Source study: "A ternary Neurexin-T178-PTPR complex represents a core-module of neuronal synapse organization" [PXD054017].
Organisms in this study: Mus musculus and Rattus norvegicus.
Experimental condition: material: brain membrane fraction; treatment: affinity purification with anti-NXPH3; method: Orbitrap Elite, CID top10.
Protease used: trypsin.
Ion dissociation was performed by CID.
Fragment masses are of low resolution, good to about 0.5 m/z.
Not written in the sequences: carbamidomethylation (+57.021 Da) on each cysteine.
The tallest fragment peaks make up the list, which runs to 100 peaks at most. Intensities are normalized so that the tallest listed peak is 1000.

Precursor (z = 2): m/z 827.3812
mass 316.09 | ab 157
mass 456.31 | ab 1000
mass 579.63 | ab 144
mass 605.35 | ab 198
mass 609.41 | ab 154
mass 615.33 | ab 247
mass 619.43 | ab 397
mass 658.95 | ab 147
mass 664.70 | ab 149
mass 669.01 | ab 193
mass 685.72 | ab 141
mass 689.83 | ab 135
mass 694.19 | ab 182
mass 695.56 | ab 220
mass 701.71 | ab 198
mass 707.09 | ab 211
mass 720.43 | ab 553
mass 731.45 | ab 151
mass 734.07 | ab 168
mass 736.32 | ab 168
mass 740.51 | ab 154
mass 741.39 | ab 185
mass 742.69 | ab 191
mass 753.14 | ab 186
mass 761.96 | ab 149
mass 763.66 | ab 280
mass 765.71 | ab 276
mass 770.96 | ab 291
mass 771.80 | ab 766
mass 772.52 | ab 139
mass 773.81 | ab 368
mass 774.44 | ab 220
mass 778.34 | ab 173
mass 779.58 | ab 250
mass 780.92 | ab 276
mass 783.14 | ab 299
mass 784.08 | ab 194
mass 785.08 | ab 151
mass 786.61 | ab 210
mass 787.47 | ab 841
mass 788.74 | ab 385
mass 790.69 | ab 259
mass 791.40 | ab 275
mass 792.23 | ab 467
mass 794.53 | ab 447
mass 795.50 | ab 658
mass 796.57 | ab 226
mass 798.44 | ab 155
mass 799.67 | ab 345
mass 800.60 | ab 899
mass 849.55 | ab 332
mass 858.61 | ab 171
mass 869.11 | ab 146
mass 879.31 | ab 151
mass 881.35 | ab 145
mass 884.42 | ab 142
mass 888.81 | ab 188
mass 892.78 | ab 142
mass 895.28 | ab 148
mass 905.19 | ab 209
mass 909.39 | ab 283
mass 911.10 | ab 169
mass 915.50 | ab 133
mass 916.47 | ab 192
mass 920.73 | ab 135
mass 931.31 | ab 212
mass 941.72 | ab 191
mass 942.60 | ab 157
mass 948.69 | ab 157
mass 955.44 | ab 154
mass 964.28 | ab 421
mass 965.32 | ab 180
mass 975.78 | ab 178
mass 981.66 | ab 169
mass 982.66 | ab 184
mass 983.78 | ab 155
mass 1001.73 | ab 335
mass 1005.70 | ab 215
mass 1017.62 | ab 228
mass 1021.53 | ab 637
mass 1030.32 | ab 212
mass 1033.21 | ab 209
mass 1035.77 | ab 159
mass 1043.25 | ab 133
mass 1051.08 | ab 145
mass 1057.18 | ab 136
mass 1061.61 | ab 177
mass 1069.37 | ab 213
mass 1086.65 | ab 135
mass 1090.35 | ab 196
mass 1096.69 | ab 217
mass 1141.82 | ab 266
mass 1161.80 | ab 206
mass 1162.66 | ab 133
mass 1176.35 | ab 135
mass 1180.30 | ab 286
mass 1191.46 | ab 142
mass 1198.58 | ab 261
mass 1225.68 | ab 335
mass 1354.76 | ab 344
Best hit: LWEGM[Oxidation]GDETYPLAR (99%)
Calculated monoisotopic mass: 1652.7505 Da | Matched intensity: 18% | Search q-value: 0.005 | From protein: Diacylglycerol kinase epsilon (Dgke, Q9R1C6) | Position in protein: 455-468 | Taxon: Mus musculus | Measured neutral mass: 1652.748 Da
Fragment ions:
- y(4), 456.31
- a(5), 605.35
- b(5)-H2O, 615.33
- y(5), 619.43
- y(6), 720.43
- y(13) 2+, 770.96
- y(7), 849.55
- y(9), 1021.53
- b(10), 1198.58
- y(11), 1225.68
- y(12), 1354.76